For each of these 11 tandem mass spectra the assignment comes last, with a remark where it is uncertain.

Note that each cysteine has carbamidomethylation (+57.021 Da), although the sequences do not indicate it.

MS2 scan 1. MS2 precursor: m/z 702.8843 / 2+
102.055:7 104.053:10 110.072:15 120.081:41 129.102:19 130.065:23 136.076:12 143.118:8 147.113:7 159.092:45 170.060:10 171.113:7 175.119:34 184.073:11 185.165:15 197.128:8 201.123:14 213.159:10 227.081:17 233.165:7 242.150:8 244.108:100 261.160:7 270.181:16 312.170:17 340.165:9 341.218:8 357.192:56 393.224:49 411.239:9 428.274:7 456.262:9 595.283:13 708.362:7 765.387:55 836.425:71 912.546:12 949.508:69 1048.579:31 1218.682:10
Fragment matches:
120.081  immonium F
143.118  internal GL-CO
159.092  immonium W
171.113  internal GL
175.119  y1
185.165  internal LV-CO
201.123  internal IS
213.159  internal LV
242.150  internal LAG
244.108  b2
270.181  internal GLV
341.218  internal VLAG
357.192  b3
393.224  y3
456.262  b4
595.283  y5
708.362  y6
765.387  y7
836.425  y8
949.508  y9
1048.579  y10
1218.682  y12
Ranked matches:
1) WGLVLAGISDFAR | confident, 99%
Calculated mass: 1403.7561 Da; Bonds covered: 10 of 12; Species: Neurospora crassa

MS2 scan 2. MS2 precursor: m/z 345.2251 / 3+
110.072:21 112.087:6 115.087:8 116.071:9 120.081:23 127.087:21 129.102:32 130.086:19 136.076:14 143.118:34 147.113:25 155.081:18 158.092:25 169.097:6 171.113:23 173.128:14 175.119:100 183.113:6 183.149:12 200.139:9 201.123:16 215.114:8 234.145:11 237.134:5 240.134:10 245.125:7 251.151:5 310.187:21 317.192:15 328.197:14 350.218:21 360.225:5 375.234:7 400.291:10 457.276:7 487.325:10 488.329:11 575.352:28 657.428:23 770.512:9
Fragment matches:
110.072  immonium H
129.102  y1-H2O
130.086  y1-NH3
147.113  y1
200.139  y2-H2O
201.123  y2-NH3
350.218  b3
360.225  y4
457.276  y5
Ranked matches:
1) IVHILPAAAK isolated at M+1 | fairly confident, 85%
2) anything else | doubtful, 15%
Calculated mass: 1031.6492 Da; Bonds covered: 4 of 9; Species: Neurospora crassa

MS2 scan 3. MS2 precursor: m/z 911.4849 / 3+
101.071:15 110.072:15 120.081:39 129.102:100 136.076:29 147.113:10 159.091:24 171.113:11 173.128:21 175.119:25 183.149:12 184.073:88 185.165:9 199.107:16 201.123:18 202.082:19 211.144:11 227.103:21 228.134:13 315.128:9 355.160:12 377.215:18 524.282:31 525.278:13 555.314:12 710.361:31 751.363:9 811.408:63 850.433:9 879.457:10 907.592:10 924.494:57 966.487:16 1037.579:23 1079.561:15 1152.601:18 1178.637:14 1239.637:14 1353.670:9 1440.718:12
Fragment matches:
101.071  immonium Q
120.081  immonium F
159.091  immonium W
171.113  internal GL
173.128  a2
175.119  y1
184.073  internal SN-H2O
199.107  internal PE-CO
201.123  b2
202.082  internal SN
227.103  internal PE
315.128  internal EQG
355.160  internal PEQ
377.215  y3
524.282  y4
555.314  b5
710.361  y5
811.408  y6
924.494  y7
966.487  b9
1037.579  y8
1079.561  b10
1152.601  y9
1178.637  b11
1239.637  y10
1353.670  y11
1440.718  y12
Ranked matches:
1) SLKPEPEQGLVLSNSDIITWFTTR isolated at M+1 | confident, 99%
Calculated mass: 2730.4228 Da; Bonds covered: 16 of 23; Species: Neurospora crassa

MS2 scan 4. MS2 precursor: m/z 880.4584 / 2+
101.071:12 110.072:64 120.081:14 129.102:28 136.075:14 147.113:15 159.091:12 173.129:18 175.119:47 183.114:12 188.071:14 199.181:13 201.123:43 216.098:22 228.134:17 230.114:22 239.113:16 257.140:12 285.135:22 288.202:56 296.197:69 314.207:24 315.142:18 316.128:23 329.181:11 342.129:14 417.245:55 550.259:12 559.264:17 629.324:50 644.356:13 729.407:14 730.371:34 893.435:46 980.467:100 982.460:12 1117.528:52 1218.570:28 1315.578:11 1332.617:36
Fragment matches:
110.072  immonium H
136.075  immonium Y
173.129  a2
175.119  y1
183.114  b2-H2O
201.123  b2
216.098  internal NT
228.134  internal IN
239.113  internal TH
288.202  y2
296.197  b3-H2O
314.207  b3
329.181  internal INT
342.129  internal PDE
417.245  y3
550.259  y9-H2O(2+)
559.264  y9(2+)
629.324  y5
730.371  y6
893.435  y7
980.467  y8
1117.528  y9
1218.570  y10
1315.578  y11-NH3
1332.617  y11
Ranked matches:
1) ISIINTHSYTPDELR isolated at M+1 | confident, 99%
Calculated mass: 1757.8948 Da; Bonds covered: 12 of 14; Species: Neurospora crassa

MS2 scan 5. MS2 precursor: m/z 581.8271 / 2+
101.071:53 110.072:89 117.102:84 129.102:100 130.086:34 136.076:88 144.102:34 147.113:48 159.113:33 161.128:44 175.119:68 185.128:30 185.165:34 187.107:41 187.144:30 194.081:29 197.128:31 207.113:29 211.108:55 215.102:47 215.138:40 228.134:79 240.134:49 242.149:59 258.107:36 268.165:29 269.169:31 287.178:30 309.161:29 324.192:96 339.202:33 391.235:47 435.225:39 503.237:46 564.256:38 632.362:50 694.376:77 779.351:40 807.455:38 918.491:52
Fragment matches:
101.071  immonium Q
129.102  y1-H2O
130.086  y1-NH3
136.076  immonium Y
147.113  y1
211.108  b2-NH3
228.134  b2
435.225  y3-H2O
564.256  y4-NH3
694.376  y5
807.455  y6
918.491  y7-NH3
Ranked matches:
1) VQQILQE[Methyl]YK | tentative, 40%
2) anything else | tentative, 60%

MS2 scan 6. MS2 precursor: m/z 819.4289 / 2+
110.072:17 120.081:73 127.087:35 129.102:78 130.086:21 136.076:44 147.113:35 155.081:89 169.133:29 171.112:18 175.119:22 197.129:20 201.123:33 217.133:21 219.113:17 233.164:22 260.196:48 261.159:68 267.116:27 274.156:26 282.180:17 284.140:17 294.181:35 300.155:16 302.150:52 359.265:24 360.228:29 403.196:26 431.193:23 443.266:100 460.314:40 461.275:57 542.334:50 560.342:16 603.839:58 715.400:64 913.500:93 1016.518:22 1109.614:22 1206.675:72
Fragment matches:
120.081  immonium F
127.087  a2
129.102  y1-H2O
130.086  y1-NH3
147.113  y1
155.081  b2
169.133  internal PV-CO
197.129  internal PV
260.196  y2
274.156  a3
284.140  b3-H2O
294.181  internal PPV
302.150  b3
403.196  a4
431.193  b4
603.839  y11(2+)
715.400  y6
913.500  y8
1109.614  y10
1206.675  y11
Ranked matches:
1) GPFEPPVPTPQTELK isolated at M+1 | confident, 99%
Calculated mass: 1635.8508 Da; Bonds covered: 8 of 14; Species: Neurospora crassa

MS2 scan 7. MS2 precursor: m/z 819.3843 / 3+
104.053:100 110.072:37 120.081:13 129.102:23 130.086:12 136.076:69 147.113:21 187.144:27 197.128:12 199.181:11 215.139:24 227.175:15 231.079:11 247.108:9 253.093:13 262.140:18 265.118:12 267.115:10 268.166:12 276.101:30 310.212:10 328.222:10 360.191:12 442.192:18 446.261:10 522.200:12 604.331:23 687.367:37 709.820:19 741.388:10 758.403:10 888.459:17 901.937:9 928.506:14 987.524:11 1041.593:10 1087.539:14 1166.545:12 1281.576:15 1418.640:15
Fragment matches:
104.053  immonium M
110.072  immonium H
120.081  immonium F
129.102  y1-H2O
130.086  y1-NH3
136.076  immonium Y
147.113  y1
187.144  internal TI-CO
197.128  internal TI-H2O
199.181  internal IL-CO
215.139  internal TI
227.175  internal IL
247.108  internal YT-H2O
253.093  internal HD
262.140  y2
265.118  internal YT
276.101  b3
310.212  internal TIL-H2O
328.222  internal TIL
446.261  y4
522.200  b5-H2O
604.331  y6
709.820  y12(2+)
741.388  y7
888.459  y8
901.937  y16(2+)
1166.545  y10
1281.576  y11
1418.640  y12
Ranked matches:
1) SGMYTILATVHDYDFHGTALDK isolated at M+1 | confident, 99%
Calculated mass: 2454.1526 Da; Bonds covered: 11 of 21; Species: Neurospora crassa

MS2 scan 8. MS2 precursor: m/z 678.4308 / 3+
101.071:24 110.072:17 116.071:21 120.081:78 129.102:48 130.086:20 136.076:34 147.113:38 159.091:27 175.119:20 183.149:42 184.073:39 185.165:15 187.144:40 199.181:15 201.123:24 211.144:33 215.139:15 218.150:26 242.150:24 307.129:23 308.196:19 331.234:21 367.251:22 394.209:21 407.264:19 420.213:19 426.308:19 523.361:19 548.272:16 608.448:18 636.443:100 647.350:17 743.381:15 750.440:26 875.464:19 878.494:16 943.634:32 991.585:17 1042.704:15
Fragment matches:
101.071  immonium Q
129.102  y1-H2O
130.086  y1-NH3
136.076  immonium Y
147.113  y1
183.149  internal LP-CO
201.123  y2-NH3
211.144  internal LP
218.150  y2
242.150  internal LQ
307.129  internal YE[Methyl]
308.196  internal PIP
331.234  y3
367.251  b7(2+)
407.264  b8-NH3(2+)
420.213  internal YE[Methyl]I
426.308  b4
523.361  b5
548.272  internal LQYE[Methyl]
608.448  a6
636.443  b6
750.440  y6
878.494  y7
943.634  b9
991.585  y8
1042.704  b10
Ranked matches:
1) KLALPIPPIVLQYE[Methyl]IIAK | fairly confident, 85%
2) anything else | doubtful, 15%
Calculated mass: 2032.2700 Da; Bonds covered: 11 of 17; Species: Neurospora crassa

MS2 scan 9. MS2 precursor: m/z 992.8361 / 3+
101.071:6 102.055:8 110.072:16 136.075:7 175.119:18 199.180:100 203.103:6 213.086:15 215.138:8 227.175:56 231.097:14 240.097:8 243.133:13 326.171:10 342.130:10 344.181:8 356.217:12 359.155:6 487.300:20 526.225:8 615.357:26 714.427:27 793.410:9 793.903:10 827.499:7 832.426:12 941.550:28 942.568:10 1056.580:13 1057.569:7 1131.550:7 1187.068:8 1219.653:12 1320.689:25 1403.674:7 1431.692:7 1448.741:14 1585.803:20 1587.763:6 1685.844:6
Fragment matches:
101.071  immonium Q
102.055  immonium E
110.072  immonium H
136.075  immonium Y
175.119  y1
199.180  a2
203.103  internal ET-CO
213.086  internal ET-H2O
215.138  internal LE-CO
227.175  b2
231.097  internal ET
243.133  internal LE
326.171  internal LET-H2O
344.181  internal LET
356.217  b3
359.155  internal TEQ
487.300  y5
615.357  y6
714.427  y7
793.410  y14(2+)
827.499  y8
941.550  y9
1056.580  y10
1131.550  b19(2+)
1187.068  y21-NH3(2+)
1219.653  y11
1320.689  y12
1431.692  y25(2+)
1448.741  y13
1585.803  y14
Ranked matches:
1) LLETEQSNNVYVHQTYDNLVQGGVVR isolated at M+1 | fairly confident, 95%
Calculated mass: 2974.4785 Da; Bonds covered: 14 of 25; Species: Neurospora crassa

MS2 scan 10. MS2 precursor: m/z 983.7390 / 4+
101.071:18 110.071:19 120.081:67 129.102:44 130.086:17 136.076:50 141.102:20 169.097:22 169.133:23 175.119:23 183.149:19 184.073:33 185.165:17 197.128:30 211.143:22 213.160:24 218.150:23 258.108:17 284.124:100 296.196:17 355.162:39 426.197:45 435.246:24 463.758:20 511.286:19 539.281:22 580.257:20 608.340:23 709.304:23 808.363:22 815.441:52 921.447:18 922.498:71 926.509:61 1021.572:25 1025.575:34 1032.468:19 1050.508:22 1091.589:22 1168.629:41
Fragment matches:
120.081  immonium F
129.102  y1-H2O
130.086  y1-NH3
183.149  a2
211.143  b2
218.150  y2
258.108  internal ADA
284.124  internal PAD
296.196  internal PVV
355.162  internal PADA
426.197  internal PADAA
511.286  y10(2+)
539.281  internal PADAAL
608.340  y5
922.498  y9
926.509  b10
1021.572  y10
1025.575  b11
1032.468  y19(2+)
1168.629  y11
Ranked matches:
1) LPVVNFAAGGVATPADAALMMEFGCDGVFVGSGIFKDAK isolated at M+2 | tentative, 60%
2) anything else | tentative, 40%

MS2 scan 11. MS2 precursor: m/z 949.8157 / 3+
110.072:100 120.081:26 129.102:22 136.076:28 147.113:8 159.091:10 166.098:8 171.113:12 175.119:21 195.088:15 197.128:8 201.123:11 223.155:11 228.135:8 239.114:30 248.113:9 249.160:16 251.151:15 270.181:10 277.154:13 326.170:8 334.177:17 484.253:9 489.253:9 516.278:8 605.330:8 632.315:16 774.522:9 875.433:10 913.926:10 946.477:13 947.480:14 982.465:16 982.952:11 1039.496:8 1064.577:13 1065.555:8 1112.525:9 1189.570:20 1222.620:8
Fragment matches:
110.072  immonium H
120.081  immonium F
159.091  immonium W
171.113  internal GL
175.119  y1
195.088  internal HG
201.123  internal TV
223.155  internal IH-CO
228.135  internal GLG
239.114  b2
251.151  internal IH
489.253  y3
605.330  b6-H2O
875.433  y7
913.926  y17(2+)
946.477  y8
947.480  y8 iso1
982.465  y18(2+)
1112.525  y20(2+)
1189.570  y10
Ranked matches:
1) HTATVIFIHGLGDTGHGWASAVEQWR isolated at M+1 | fairly confident, 90%
Calculated mass: 2845.4048 Da; Bonds covered: 9 of 25; Species: Neurospora crassa

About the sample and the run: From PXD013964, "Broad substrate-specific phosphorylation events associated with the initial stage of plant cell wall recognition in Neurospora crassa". The sample comes from Neurospora crassa. Experimental condition: strain: FGSC 2489; genotype: wild type; medium: Vogel's salts, pre-grown on 2% sucrose; treatment: glucomannodextrins; dose: 2 mM; time: 2 minute. Digested with trypsin. These spectra were measured on Q Exactive.